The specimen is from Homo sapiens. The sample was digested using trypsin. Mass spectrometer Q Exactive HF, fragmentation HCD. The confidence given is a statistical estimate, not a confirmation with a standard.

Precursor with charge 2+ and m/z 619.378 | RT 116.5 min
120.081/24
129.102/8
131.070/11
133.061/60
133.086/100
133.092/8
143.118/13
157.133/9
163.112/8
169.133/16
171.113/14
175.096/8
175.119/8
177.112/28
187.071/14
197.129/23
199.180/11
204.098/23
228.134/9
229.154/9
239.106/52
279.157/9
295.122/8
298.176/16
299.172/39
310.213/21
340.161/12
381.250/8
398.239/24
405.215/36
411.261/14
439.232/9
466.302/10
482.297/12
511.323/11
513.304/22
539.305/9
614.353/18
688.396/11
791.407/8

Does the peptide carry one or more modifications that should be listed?
No, none.

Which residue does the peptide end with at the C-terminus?
The residue is asparagine (N).

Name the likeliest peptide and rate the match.
GLQVLLTPVLAN (near certain, 99%)

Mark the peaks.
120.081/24 none
129.102/8 none
131.070/11 none
133.061/60 y1
133.086/100 none
133.092/8 none
143.118/13 a2
157.133/9 none
163.112/8 none
169.133/16 none
171.113/14 b2
175.096/8 none
175.119/8 none
177.112/28 none
187.071/14 y2-NH3
197.129/23 none
199.180/11 none
204.098/23 y2
228.134/9 none
229.154/9 none
239.106/52 none
279.157/9 none
295.122/8 none
298.176/16 int. TPV
299.172/39 b3
310.213/21 int. PVL
340.161/12 none
381.250/8 int. PVLA
398.239/24 b4
405.215/36 none
411.261/14 int. LTPV
439.232/9 none
466.302/10 none
482.297/12 none
511.323/11 b5
513.304/22 y5
539.305/9 none
614.353/18 y6
688.396/11 none
791.407/8 none

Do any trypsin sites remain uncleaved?
Count: 0.